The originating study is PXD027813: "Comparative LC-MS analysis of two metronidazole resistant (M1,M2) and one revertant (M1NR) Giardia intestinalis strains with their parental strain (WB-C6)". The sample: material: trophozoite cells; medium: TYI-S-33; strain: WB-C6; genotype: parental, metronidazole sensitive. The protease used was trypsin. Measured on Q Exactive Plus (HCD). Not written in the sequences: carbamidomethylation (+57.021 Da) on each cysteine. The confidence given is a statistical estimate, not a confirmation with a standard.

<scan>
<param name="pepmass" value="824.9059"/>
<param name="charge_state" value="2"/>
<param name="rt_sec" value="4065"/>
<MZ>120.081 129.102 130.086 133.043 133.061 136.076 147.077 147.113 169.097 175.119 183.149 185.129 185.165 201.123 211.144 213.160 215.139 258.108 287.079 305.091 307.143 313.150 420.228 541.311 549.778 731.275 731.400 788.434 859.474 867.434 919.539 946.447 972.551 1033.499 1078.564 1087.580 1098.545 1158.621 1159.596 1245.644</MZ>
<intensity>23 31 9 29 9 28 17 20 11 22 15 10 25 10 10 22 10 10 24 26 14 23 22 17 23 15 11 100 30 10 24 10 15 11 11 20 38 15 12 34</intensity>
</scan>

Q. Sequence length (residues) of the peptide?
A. Peptide length = 16 residues.

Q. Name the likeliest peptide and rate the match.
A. GSCVSADLAPGTILCK
Reliability: firm, 99%

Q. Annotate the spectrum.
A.
129.102  y1-H2O
130.086  y1-NH3
133.043  imm(C(cam))
147.113  y1
169.097  AP internal
185.129  LA internal
215.139  TI internal
287.079  b3-H2O
305.091  b3
307.143  y2
420.228  y3
788.434  y7
859.474  y8
972.551  y9
1087.580  y10
1158.621  y11
1245.644  y12

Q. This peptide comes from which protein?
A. High cysteine membrane protein TMK-like (GL50803_00113319, A8B5Q2, Giardia intestinalis), residues 1027 to 1042.

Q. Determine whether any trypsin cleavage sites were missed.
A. There are none.